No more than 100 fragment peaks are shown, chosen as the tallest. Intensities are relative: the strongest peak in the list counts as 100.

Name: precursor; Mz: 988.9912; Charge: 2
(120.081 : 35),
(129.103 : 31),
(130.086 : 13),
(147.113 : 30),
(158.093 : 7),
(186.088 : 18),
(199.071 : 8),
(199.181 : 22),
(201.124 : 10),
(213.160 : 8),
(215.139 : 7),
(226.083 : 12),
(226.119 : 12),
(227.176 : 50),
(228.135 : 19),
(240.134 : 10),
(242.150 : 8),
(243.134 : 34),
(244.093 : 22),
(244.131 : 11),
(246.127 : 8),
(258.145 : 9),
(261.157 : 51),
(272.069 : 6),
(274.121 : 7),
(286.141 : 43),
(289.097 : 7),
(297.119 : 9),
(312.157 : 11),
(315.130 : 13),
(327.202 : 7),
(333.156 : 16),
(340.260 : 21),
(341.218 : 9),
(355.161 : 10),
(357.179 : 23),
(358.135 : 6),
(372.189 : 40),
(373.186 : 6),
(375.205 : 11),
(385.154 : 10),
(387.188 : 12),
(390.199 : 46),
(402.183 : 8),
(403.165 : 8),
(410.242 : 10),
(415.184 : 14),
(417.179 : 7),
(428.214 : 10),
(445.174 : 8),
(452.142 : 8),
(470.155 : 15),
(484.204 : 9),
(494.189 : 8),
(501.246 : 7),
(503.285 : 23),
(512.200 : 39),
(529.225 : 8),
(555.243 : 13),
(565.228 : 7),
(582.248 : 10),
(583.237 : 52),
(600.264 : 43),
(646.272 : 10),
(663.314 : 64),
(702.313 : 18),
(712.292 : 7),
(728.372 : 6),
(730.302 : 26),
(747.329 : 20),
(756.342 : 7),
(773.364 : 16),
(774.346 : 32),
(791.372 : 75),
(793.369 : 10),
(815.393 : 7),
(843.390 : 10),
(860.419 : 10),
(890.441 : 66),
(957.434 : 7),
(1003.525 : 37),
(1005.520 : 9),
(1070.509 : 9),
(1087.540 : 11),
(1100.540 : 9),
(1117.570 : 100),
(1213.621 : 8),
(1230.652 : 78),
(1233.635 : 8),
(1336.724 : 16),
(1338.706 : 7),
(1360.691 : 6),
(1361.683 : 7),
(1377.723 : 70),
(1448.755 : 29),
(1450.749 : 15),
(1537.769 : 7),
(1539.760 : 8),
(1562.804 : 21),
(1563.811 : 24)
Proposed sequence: GDLENAFLNLVQC(+57.02)IQ(+0.98)NK
Probability correct: 98%
Modifications: carbamidomethylation on C13 and deamidation on Q15
Error: +0.3 ppm
Intensity explained: 78%
Bond coverage: 14 of 16
Species: Homo sapiens
Observed mass: 1975.968 Da
Stretches of unproven order: G1-L3
Peak labels: 120.081 imm F | 129.103 y1-18 | 130.086 y1-17 | 147.113 y1 | 158.093 NA-28 internal | 186.088 NA internal | 213.160 LV internal | 215.139 LE-28 internal | 226.083 EN-18 internal | 228.135 LN internal | 243.134 LE internal | 244.093 EN internal | 244.131 y2-17 | 246.127 C(+57.02)I-28 internal | 258.145 a3 | 261.157 y2 | 274.121 C(+57.02)I internal | 286.141 b3 | 289.097 QC(+57.02) internal | 297.119 ENA-18 internal | 315.130 ENA internal | 327.202 NLV internal | 333.156 NAF internal | 341.218 LNL internal | 357.179 LEN internal | 372.189 y3-18 | 375.205 FLN internal | 387.188 a4 | 390.199 y3 | 402.183 QC(+57.02)I internal | 403.165 C(+57.02)IQ(+0.98) internal | 415.184 b4 | 428.214 LENA internal | 501.246 LVQC(+57.02) internal | 503.285 y4 | 512.200 b5-17 | 529.225 b5 | 582.248 b6-18 | 583.237 b6-17 | 600.264 b6 | 663.314 y5 | 730.302 b7-17 | 747.329 b7 | 774.346 y6-17 | 791.372 y6 | 843.390 b8-17 | 860.419 b8 | 890.441 y7 | 957.434 b9-17 | 1003.525 y8 | 1070.509 b10-17 | 1087.540 b10 | 1100.540 y9-17 | 1117.570 y9 | 1213.621 y10-17 | 1230.652 y10 | 1360.691 y11-17 | 1361.683 y11-17 13C | 1377.723 y11 | 1448.755 y12 | 1562.804 y13 | 1563.811 y13 13C

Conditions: Sample from Homo sapiens. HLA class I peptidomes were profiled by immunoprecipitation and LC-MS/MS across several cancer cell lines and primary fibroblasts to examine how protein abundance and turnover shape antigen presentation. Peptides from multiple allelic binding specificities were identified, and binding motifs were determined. Experimental condition: material: cells; extract: HLA class I bound peptides (immunoprecipitation); fraction: SCX fraction 3. Fragmentation type: HCD.